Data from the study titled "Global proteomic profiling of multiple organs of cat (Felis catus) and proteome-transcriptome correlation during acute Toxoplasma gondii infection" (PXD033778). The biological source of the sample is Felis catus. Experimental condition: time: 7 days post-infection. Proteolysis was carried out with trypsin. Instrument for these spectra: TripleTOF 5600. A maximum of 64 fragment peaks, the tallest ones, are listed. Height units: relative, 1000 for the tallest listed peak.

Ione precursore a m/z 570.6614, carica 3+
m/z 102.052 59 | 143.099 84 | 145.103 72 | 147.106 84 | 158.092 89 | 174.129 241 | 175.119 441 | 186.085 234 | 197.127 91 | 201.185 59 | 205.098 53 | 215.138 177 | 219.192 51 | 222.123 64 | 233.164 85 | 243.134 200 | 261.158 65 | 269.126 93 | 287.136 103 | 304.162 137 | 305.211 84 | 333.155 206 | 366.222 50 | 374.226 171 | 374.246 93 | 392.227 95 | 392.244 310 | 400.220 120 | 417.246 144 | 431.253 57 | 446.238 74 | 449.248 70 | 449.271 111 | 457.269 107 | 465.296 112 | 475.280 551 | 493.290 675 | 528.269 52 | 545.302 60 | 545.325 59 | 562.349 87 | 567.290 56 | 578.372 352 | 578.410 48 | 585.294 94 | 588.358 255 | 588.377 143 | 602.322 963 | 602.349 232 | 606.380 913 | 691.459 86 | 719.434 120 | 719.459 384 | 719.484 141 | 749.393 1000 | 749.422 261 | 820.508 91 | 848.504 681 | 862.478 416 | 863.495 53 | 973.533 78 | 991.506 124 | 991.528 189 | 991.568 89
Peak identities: 158.092 = y1-NH3, 175.119 = y1, 197.127 = int TL-H2O, 205.098 = int FG, 215.138 = int TL, 233.164 = int LF-CO, 243.134 = int LE, 261.158 = int LF, 287.136 = y2-NH3, 304.162 = y2, 305.211 = intact tag, 333.155 = int FGQ, 392.244 = b1, 400.220 = y3-NH3, 417.246 = y3, 446.238 = int LFGQ, 457.269 = int TLLE, 465.296 = a2, 475.280 = b2-H2O, 493.290 = b2, 545.302 = y4, 585.294 = y5-NH3, 588.358 = b3-H2O, 602.322 = y5, 606.380 = b3, 719.459 = b4, 749.393 = y6, 820.508 = a5, 848.504 = b5, 862.478 = y7, 991.528 = y8
Top candidate: (itraq8)-STLLELFGQIER
Match probability: 99%
Alternatives: none
Modifications: an iTRAQ 8-plex tag on the N-terminus
Chemical formula: C70[13C]7H128N19[15N]O23
Intensity explained: 71%
Bond coverage: 11 of 11
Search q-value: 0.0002
Neutral mass: 1708.962 Da
Order not shown by the fragments: none